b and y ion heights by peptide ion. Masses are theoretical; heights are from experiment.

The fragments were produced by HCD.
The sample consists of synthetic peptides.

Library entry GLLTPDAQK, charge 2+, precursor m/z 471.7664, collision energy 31
147.113 264 y1
171.113 410 b2
275.171 35 y2
279.648 133 y5²⁺
284.197 168 b3
346.208 166 y3
461.235 58 y4
558.288 999 y5
659.336 559 y6
772.420 361 y7

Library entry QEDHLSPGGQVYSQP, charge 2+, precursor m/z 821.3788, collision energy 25
116.071 177 y1
244.129 150 y2
331.161 177 y3
494.225 156 y4
525.236 588 b10²⁺
574.770 999 b11²⁺
593.293 29 y5
623.278 122 b5
656.302 578 b12²⁺
699.818 382 b13²⁺
710.310 657 b6
763.847 793 b14²⁺
921.406 44 b9
932.447 283 y9
1019.479 25 y10
1049.465 333 b10
1148.533 727 b11
1311.596 400 b12
1398.628 211 b13
1526.687 78 b14

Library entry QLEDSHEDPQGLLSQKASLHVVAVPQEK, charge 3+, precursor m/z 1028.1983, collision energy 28
147.113 52 y1
242.150 40 b2
276.155 96 y2
371.193 16 b3
404.214 27 y3
486.219 16 b4
501.267 999 y4
503.788 13 y9²⁺
600.335 75 y5
618.760 47 b11²⁺
639.364 24 y12²⁺
671.372 86 y6
675.302 29 b12²⁺
703.412 36 y13²⁺
710.310 44 b6
770.441 93 y7
810.957 28 y15²⁺
867.499 20 y16²⁺
869.509 64 y8
938.955 19 b17²⁺
952.552 15 y18²⁺
954.380 110 b8
1006.568 78 y9
1065.108 169 y20²⁺
1107.543 24 b20²⁺
1119.652 21 y10
1122.621 19 y21²⁺
1157.077 19 b21²⁺
1187.142 36 y22²⁺
1206.684 48 y11
1242.130 35 b23²⁺
1255.672 21 y23²⁺
1291.664 38 b24²⁺
1349.597 29 b12
1405.816 19 y13
1677.771 16 b15

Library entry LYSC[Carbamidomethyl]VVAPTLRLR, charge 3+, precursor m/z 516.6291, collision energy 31
175.119 32 y1
277.155 75 b2
364.187 12 b3
378.248 47 y6²⁺
413.767 73 y7²⁺
463.301 169 y8²⁺
512.835 172 y9²⁺
592.850 167 y10²⁺
636.366 999 y11²⁺
658.436 4 y5
717.898 220 y12²⁺
755.489 50 y6
826.526 35 y7
925.594 21 y8

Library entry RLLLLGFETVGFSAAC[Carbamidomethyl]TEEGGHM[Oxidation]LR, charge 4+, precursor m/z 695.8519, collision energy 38
175.119 421 y1
288.203 138 y2
333.737 48 b6²⁺
383.277 72 b3
407.271 29 b7²⁺
435.238 74 y3
496.361 331 b4
522.316 74 b9²⁺
523.240 58 y9²⁺
572.297 80 y4
603.255 92 y10²⁺
609.445 389 b5
629.319 92 y5
638.774 114 y11²⁺
666.466 999 b6
674.293 66 y12²⁺
686.340 314 y6
717.809 60 y13²⁺
813.535 418 b7
815.383 219 y7
819.854 38 y15²⁺
875.433 26 y24³⁺
942.577 416 b8
1043.625 249 b9
1045.473 226 y9
1199.715 79 b11
1205.504 145 y10
1276.541 87 y11

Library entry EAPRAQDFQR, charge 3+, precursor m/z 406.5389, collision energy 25
175.119 65 y1
201.087 24 b2
225.627 39 y3²⁺
283.140 14 y4²⁺
303.178 173 y2
450.246 265 y3
460.738 122 y7²⁺
509.265 999 y8²⁺
522.249 4 b9²⁺
544.783 31 y9²⁺
565.273 328 y4
693.331 25 y5
764.369 22 y6